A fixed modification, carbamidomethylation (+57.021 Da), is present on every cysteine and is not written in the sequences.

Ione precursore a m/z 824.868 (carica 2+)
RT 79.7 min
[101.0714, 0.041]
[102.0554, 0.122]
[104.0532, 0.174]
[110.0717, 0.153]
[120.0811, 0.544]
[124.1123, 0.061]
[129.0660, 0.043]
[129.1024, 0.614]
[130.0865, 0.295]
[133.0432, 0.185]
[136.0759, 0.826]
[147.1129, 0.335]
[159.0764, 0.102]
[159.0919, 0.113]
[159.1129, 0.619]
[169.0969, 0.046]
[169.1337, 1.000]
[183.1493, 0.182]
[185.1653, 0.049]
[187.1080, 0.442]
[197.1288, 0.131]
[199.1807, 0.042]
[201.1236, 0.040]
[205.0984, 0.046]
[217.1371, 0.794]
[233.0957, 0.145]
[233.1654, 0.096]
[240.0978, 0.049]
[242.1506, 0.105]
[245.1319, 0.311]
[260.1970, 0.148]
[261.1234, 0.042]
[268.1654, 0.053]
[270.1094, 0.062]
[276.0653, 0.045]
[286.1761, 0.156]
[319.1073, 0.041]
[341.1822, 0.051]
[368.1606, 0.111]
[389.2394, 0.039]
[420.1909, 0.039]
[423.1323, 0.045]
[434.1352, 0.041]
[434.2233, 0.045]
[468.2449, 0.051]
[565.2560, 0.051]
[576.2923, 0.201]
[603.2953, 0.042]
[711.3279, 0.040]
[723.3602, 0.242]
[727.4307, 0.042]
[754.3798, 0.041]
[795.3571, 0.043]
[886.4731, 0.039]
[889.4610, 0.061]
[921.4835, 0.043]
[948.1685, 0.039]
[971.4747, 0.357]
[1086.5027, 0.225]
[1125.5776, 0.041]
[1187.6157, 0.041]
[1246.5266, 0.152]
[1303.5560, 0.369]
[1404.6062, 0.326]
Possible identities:
  LMTGCDFTFRCQI	about even
  IMTGCDFTFRCQI	about even
Neutral mass: 1647.721 Da
Interpreted peaks (best match):
- Q immonium, 101.0714
- M immonium, 104.0532
- F immonium, 120.0811
- C(cam) immonium, 133.0432
- a2, 217.1371
- y2-H2O, 242.1506
- b2, 245.1319
- internal TGC, 319.1073
- y3, 420.1909
- internal CDF, 423.1323
- internal TGCD, 434.1352
- internal TFRC, 565.2560
- y4, 576.2923
- y5, 723.3602
- y7, 971.4747
- y8, 1086.5027
- y9, 1246.5266
- y10, 1303.5560
- y11, 1404.6062

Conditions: The sample was obtained from Mus musculus. Sample conditions: fraction: SAX fraction pH 3. The peptides result from digestion with trypsin. Ions fragmented via HCD.